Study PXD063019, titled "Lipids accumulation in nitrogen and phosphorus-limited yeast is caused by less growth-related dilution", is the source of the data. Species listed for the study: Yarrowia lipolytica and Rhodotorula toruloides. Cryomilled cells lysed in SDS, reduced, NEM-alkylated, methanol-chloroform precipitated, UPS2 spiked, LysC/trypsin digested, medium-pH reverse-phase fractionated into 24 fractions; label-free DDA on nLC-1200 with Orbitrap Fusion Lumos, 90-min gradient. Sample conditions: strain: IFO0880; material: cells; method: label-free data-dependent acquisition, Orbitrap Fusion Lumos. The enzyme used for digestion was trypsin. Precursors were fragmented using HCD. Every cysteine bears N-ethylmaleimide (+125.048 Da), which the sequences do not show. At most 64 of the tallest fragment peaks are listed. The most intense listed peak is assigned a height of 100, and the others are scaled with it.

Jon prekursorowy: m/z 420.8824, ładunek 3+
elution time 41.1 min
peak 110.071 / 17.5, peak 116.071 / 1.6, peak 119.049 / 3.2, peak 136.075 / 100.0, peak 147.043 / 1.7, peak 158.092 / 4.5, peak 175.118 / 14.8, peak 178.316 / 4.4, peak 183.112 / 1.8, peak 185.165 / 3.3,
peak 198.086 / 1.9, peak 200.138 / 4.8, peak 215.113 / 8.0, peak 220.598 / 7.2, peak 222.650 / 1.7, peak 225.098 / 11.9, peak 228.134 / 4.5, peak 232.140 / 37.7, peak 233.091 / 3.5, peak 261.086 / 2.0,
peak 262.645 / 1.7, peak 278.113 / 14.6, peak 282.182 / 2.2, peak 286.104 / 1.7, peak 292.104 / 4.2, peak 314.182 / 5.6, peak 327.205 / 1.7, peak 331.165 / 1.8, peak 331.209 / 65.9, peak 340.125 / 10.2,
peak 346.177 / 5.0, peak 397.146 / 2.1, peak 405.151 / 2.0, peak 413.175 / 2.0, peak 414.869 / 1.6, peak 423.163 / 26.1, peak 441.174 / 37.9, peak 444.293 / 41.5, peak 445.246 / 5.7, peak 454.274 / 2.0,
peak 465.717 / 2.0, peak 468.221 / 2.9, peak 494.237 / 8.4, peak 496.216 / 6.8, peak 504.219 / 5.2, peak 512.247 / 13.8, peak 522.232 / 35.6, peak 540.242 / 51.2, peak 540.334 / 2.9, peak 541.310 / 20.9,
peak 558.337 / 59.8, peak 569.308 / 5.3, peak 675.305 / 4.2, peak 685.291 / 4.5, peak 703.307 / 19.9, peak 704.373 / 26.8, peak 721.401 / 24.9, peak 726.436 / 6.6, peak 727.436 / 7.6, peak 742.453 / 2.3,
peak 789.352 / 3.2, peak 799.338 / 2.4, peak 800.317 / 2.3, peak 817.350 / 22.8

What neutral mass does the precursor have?
With 1.00728 as the proton mass, (m/z − 1.00728) × 3 = 1259.625 Da.

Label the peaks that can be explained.
175.12 y1+ +R, 232.14 y2+ +G, 331.21 y3+ +V, 444.29 y4+ +L, 222.65 y4++, 558.34 y5+ +N, 721.40 y6+ +Y, 225.10 b2+ +HS, 340.13 b3+ +D, 441.17 b4+ +T, 540.24 b5+ +V, 703.31 b6+ +Y, 817.35 b7+ +N, 465.72 b8++ +L, 158.09 y1-NH3+, 215.11 y2-NH3+, 314.18 y3-NH3+, 541.31 y5-NH3+, 704.37 y6-NH3+, 423.16 b4-H2O+, 522.23 b5-H2O+, 685.29 b6-H2O+, 799.34 b7-H2O+, 800.32 b7-NH3+, 512.25 a5+, 675.31 a6+, 789.35 a7+, 200.14 int NL-CO, 228.13 int NL, 278.11 int YN, 327.21 int NLV, 110.07 immonium H, 136.08 immonium Y

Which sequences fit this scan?
HSDTVYNLVGR (near certain, 99%)